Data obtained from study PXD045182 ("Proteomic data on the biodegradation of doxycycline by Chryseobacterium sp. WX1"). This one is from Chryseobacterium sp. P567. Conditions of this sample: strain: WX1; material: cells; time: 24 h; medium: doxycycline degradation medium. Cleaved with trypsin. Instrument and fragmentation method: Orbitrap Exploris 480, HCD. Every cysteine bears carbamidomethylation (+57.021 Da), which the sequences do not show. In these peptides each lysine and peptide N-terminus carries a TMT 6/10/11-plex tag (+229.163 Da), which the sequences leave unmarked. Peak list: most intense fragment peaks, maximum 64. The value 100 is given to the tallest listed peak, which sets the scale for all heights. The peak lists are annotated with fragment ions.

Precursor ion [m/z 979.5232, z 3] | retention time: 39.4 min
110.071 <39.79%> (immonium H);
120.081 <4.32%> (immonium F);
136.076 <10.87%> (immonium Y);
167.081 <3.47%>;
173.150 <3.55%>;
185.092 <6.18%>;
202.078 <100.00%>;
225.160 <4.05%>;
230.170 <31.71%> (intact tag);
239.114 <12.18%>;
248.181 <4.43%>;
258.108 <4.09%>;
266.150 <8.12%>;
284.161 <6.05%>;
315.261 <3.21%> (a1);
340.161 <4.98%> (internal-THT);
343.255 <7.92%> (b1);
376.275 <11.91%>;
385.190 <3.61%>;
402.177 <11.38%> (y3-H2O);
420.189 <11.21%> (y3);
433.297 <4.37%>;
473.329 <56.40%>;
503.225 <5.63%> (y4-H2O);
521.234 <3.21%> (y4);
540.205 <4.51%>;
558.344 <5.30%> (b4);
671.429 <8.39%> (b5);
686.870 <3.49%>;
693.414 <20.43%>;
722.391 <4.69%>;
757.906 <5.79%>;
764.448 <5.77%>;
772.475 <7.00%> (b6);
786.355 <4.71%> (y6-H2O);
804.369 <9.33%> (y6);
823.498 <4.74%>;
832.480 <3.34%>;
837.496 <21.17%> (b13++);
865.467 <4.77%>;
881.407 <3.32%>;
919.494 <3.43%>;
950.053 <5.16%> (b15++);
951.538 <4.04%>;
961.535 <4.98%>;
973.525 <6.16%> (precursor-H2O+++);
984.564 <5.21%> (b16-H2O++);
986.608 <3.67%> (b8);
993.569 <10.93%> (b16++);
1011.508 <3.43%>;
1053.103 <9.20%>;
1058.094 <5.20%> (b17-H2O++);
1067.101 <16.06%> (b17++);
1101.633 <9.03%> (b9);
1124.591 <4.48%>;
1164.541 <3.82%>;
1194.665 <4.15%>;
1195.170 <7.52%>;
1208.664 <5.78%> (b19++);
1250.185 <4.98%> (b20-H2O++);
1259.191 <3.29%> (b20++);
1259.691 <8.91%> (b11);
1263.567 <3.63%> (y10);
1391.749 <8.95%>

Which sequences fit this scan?
- LGGTITLTDASGKPQSFPWTHTY (0.99)

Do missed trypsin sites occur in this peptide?
Missed sites: 0.

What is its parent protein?
Gliding motility protein GldM (EG352_19755, A0AAD0Z2L6, Chryseobacterium indologenes), residues 307 to 329 (not unique: other genes encoding it, 1).

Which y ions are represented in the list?
y3, y4, y6 and y10.